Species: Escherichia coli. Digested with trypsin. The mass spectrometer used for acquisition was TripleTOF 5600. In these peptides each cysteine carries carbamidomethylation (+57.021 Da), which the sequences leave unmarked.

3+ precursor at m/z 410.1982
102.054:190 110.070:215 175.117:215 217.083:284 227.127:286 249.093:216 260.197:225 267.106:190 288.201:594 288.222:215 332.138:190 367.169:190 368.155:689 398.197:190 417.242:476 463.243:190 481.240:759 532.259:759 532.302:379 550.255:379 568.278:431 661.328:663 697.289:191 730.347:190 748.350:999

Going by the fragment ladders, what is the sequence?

The uncharged mass of the precursor at m/z 410.1982 (3+) is 1227.573 Da.

y series (read from the C-terminus; start 19.018, water plus a proton):
y1 175.117: +156.099 = R
y2 288.201: +113.084 = L/I
y3 417.242: +129.041 = E
y5 661.328: +244.086 = a gap that could be D + E, or M(+15.99) + P
y6 748.350: +87.022 = S
Difference between MH+ and the last y ion: 480.23 = a stretch that the mass alone does not identify

Reading the b ions from the N-terminus, with a proton (1.007) as the start:
b2 267.106: +266.099 = a gap that could be E + H
b3 368.155: +101.049 = T
b4 481.240: +113.085 = L/I
b5 568.278: +87.038 = S

So far the sequence reads <266.099>TLS<244.086>ELR, with masses in place of the unread parts. Read L as L or I.

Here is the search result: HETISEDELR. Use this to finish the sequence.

266.099 = HE (calculated 266.102)
244.086 = ED (calculated 244.070)
Its calculated mass is 1227.573 Da, and the precursor gives 1227.573.

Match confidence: confident
Peak labels:
- Imm-E, 102.05
- Imm-H, 110.07
- y1+, 175.12
- int SE, 217.08
- b2-H2O+, 249.09
- b2+, 267.11
- y2+, 288.20
- b3+, 368.16
- y3+, 417.24
- b4+, 481.24
- b5-H2O+, 550.26
- b5+, 568.28
- y5+, 661.33
- y6-H2O+, 730.35
- y6+, 748.35